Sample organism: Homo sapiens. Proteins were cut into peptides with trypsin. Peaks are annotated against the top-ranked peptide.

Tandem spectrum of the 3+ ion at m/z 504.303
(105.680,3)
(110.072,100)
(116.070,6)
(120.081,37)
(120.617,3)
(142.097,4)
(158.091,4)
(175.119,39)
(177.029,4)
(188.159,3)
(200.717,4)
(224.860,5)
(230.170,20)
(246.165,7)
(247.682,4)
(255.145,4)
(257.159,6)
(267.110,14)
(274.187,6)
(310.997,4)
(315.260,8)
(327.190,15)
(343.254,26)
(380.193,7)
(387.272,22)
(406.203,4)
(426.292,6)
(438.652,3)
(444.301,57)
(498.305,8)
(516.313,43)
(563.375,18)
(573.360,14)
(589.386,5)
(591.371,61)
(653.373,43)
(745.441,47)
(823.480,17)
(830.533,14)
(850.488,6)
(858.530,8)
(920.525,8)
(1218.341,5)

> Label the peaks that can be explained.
{"175.119": "y(1)", "274.187": "y(2)", "387.272": "y(3)", "516.313": "y(4)", "653.373": "y(5)", "327.190": "y(5)²⁺", "823.480": "y(7)", "920.525": "y(8)", "343.254": "b(1)", "444.301": "b(2)", "591.371": "b(3)", "745.441": "b(5)", "858.530": "b(6)", "158.091": "y(1)-NH3", "257.159": "y(2)-NH3", "498.305": "y(4)-H2O", "426.292": "b(2)-H2O", "573.360": "b(3)-H2O", "315.260": "a(1)", "563.375": "a(3)", "830.533": "a(6)", "267.110": "internal HE", "380.193": "internal LHE", "110.072": "immonium H", "120.081": "immonium F", "230.170": "whole tag"}

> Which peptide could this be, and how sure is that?
- [TMT6plex]-ITFPGLHELVR, 0.99